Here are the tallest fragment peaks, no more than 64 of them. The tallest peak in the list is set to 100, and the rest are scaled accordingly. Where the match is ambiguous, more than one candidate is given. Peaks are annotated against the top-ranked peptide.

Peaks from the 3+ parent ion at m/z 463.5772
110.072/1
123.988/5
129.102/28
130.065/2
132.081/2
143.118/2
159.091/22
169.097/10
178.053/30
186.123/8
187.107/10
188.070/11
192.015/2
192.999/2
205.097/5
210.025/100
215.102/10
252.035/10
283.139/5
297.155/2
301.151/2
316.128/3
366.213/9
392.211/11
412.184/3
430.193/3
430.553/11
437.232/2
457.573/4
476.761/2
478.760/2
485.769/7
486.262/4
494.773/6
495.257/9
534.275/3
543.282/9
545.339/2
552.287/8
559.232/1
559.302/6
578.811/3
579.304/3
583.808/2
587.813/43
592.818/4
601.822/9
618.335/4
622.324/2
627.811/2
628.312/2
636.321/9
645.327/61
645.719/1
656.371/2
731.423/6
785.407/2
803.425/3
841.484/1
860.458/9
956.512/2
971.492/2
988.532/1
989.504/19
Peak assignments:
immonium W: 159.09
GK internal: 186.12
a2: 187.11
y1: 205.10
b2: 215.10
DGK internal: 301.15
y2-H2O: 316.13
y5²⁺: 366.21
y9³⁺: 392.21
DGKE internal: 430.19
y10³⁺: 430.55
prec-H2O³⁺: 457.57
y7²⁺: 495.26
y8²⁺: 559.30
y9-H2O²⁺: 578.81
y9-NH3²⁺: 579.30
b10-H2O²⁺: 583.81
y9²⁺: 587.81
b10²⁺: 592.82
y4: 618.34
y10-H2O²⁺: 636.32
y10²⁺: 645.33
y5: 731.42
y6: 860.46
y7-H2O: 971.49
y7: 989.50
Possible sequences: {"VDGKEEIRKEW": "confident, 99%"}
Modifications: none | Molecular formula: C61H97N17O20 | Calculated mass: 1387.7096 Da | Backbone bonds with an ion: 8 of 10 | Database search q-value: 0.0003 | Taxon: Homo sapiens | Precursor neutral mass: 1387.710 Da | Order not fixed by the main ion series: R8-E10

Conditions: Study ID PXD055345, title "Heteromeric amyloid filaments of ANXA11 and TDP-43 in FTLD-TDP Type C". In terms of species, the sample is from Homo sapiens. Protease: chymotrypsin. Fragment spectra were generated by HCD and measured on Q Exactive Plus.